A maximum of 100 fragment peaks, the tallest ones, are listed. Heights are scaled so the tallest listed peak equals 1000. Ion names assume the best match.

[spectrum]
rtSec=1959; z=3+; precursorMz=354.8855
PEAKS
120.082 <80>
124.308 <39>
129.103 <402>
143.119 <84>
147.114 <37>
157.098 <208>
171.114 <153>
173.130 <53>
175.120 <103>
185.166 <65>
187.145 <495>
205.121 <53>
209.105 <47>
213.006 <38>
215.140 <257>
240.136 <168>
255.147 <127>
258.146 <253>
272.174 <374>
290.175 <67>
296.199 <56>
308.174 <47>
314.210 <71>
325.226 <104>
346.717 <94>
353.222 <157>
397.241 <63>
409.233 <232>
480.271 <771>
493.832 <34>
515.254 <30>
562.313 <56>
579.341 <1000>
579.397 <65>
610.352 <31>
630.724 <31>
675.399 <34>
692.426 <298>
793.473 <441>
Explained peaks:
175.120: y1
272.174: y2
409.233: y3
205.121: y3++
480.271: y4
579.341: y5
290.175: y5++
692.426: y6
346.717: y6++
793.473: y7
397.241: y7++
171.114: b2
255.147: y2-NH3
562.313: y5-NH3
675.399: y6-NH3
353.222: b4-H2O
143.119: a2
129.103: internal-GV-CO
157.098: internal-GV
187.145: internal-TL-CO
209.105: internal-AH
215.140: internal-TL
240.136: internal-GVT-H2O
258.146: internal-GVT
296.199: internal-VTL-H2O
308.174: internal-VAH
314.210: internal-VTL
Peptide call: LGVTLVAHPR [firm, 99%]
Calculated mass: 1061.6346 Da
Explained intensity: 91%
From protein: AT-rich interactive domain-containing protein 4A isoform X2 (LOC113504862, A0A7E5WQX1)
Organism: Trichoplusia ni
Precursor neutral mass: 1061.635 Da

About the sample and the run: Sample origin: Trichoplusia ni. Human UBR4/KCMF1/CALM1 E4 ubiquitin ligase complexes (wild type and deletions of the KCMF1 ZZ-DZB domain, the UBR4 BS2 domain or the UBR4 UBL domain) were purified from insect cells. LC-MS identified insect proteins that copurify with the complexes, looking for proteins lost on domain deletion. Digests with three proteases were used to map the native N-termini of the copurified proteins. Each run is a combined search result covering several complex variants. Conditions of this sample: strain: High Five cells; material: purified recombinant human UBR4/KCMF1/CALM1 complex with copurified insect proteins; extract: HisTrap affinity and size-exclusion purification. The proteins had been digested by trypsin. Measured on Orbitrap Exploris 480 (HCD).